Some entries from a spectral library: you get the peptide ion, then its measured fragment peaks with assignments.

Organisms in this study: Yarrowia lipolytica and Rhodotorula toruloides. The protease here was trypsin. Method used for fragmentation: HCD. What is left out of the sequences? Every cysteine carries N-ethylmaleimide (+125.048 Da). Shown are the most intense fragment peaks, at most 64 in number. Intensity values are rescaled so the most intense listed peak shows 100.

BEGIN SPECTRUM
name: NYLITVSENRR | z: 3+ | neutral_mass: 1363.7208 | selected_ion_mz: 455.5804
Ion m/z,rel_int,Ion
136.074,18,Y immonium
146.059,5,
173.127,13,TV-CO internal
175.118,6,y1
187.143,2,IT-CO internal
188.069,2,
191.080,2,
199.179,6,LI-CO internal
201.122,3,TV internal
205.096,1,
215.138,2,IT internal
223.134,5,y3^2+
226.117,2,
227.174,2,LI internal
233.091,8,
249.158,3,YL-CO internal
250.117,35,a2
251.101,1,
261.085,2,b2-NH3
277.153,1,YL internal
278.112,8,b2
287.137,4,
315.131,2,
328.222,1,LIT internal
329.149,3,
331.170,3,y5^2+
332.159,2,
346.176,1,
357.144,1,
374.169,1,b3-NH3
380.705,6,y6^2+
391.196,6,b3
409.216,2,
420.893,6,
422.224,1,y7-H2O^2+
431.229,36,y7^2+
444.228,16,
445.263,2,y3
465.759,1,
467.225,1,
478.767,3,y8-H2O^2+
479.262,2,y8-NH3^2+
487.771,74,y8^2+
535.306,3,y9-H2O^2+
544.313,100,y9^2+
557.275,1,y4-NH3
580.308,2,
581.309,3,
612.820,2,
625.844,12,y10^2+
630.837,22,
644.309,8,y5-NH3
661.335,3,y5
687.343,2,
709.348,4,
710.351,11,
743.378,4,y6-NH3
760.407,2,y6
801.427,1,
818.438,1,
844.424,8,y7-NH3
861.449,3,y7
931.517,2,
957.516,1,y8-NH3
END SPECTRUM
ID confidence: 0.99